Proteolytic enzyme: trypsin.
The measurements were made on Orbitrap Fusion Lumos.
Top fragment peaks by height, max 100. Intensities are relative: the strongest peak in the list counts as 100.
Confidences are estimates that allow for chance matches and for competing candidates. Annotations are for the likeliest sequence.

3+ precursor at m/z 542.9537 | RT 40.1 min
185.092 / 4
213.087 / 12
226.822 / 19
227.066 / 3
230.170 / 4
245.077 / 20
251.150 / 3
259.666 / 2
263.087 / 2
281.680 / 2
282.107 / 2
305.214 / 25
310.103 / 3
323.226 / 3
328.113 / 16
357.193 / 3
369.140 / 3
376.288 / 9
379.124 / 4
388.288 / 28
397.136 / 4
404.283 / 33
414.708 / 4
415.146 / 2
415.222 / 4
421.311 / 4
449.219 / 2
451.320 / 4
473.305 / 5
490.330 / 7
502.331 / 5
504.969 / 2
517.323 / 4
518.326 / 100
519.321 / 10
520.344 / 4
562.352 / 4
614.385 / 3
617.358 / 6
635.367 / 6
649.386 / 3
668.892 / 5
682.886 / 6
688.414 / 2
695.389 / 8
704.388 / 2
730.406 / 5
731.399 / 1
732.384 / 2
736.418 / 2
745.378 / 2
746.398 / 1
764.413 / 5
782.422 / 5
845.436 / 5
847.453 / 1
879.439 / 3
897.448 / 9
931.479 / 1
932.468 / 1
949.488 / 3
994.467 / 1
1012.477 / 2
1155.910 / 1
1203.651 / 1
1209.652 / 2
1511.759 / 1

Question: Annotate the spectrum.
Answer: 263.087 [y2 +ED]; 695.389 [y3 +K[TMTpro]]; 782.422 [y4 +S]; 897.448 [y5 +D]; 1012.477 [y6 +D]; 404.283 [b1 +[TMTpro]-V]; 518.326 [b2 +N]; 730.406 [b4 +PD]; 845.436 [b5 +D]; 932.468 [b6 +S]; 682.886 [b7^2 +K[TMTpro]]; 245.077 [y2-H2O]; 764.413 [y4-H2O]; 879.439 [y5-H2O]; 994.467 [y6-H2O]; 376.288 [a1]; 490.330 [a2]; 185.092 [PD-CO internal]; 213.087 [PD internal]; 328.113 [PDD internal]; 415.146 [PDDS internal]; 502.331 [SK[TMTpro]-H2O internal]; 520.344 [SK[TMTpro] internal]; 562.352 [K[TMTpro]E internal]; 617.358 [DSK[TMTpro]-H2O internal]; 635.367 [DSK[TMTpro] internal]; 649.386 [SK[TMTpro]E internal]; 847.453 [PDDSK[TMTpro] internal]; 305.214 [whole tag]

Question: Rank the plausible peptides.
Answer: [TMTpro]-VNPDDSK[TMTpro]ED
Posterior probability: 0.99
Other contenders: none

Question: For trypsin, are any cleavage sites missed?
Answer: 1; cleavage was missed after K7.

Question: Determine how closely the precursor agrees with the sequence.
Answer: The mass error is -0.1 ppm, as the calculated m/z is 542.9537.

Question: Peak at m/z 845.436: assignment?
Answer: mz=845.436; ion=b5; description=the first 5 residues (VNPDD), charge 1+